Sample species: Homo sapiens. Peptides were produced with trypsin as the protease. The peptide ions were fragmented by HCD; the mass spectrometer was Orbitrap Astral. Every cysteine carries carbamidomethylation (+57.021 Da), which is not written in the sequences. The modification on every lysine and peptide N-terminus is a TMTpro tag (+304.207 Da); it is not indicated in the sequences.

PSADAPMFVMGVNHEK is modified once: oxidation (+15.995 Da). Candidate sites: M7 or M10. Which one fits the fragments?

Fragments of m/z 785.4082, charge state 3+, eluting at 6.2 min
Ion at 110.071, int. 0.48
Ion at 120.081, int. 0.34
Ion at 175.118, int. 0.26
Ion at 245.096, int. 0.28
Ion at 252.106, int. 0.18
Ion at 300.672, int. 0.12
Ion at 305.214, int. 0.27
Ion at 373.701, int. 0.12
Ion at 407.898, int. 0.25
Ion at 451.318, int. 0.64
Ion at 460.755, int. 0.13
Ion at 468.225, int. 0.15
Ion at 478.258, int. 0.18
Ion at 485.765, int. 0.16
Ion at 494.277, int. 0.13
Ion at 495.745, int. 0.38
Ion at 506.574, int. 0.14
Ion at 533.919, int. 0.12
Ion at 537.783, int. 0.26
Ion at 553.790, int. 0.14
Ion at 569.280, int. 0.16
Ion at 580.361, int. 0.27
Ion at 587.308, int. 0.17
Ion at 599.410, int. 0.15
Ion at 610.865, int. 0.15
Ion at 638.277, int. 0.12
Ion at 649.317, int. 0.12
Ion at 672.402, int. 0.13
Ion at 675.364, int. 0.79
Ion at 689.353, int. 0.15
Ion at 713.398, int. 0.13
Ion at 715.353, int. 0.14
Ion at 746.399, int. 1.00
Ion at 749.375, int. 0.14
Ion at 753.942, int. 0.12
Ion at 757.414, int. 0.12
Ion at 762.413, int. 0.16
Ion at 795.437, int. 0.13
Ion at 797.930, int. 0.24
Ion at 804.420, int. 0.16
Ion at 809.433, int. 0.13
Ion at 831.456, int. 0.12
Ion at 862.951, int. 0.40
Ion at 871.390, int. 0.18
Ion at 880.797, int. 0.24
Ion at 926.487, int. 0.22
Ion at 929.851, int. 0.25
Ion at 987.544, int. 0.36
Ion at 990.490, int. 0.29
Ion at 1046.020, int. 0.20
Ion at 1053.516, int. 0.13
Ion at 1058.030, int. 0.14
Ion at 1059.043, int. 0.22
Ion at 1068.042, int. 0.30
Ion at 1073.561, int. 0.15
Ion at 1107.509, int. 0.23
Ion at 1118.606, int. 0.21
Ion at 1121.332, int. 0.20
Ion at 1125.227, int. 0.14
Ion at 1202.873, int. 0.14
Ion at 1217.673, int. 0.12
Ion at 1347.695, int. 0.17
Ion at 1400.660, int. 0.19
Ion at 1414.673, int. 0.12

Modification site M7, peptide PSADAPM(ox)FVMGVNHEK. b7 at 990.490, y7 at 1118.606 and y8 at 1217.673: consistent with M7, not with M10.

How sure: probable, 85%
Runners-up: PSADAP(ox)MFVMGVNHEK (unlikely, 15%)
Assignments for the first candidate:
746.399  b5
675.364  b4
451.318  y1
110.071  imm H
987.544  y6
120.081  imm F
990.490  b7
580.361  y2
305.214  tag ion
926.487  b7-CH4SO
1118.606  y7
1347.695  y9-NH3
485.765  y6-NH3++
1073.561  b8-CH4SO
494.277  y6++
831.456  y4
1217.673  y8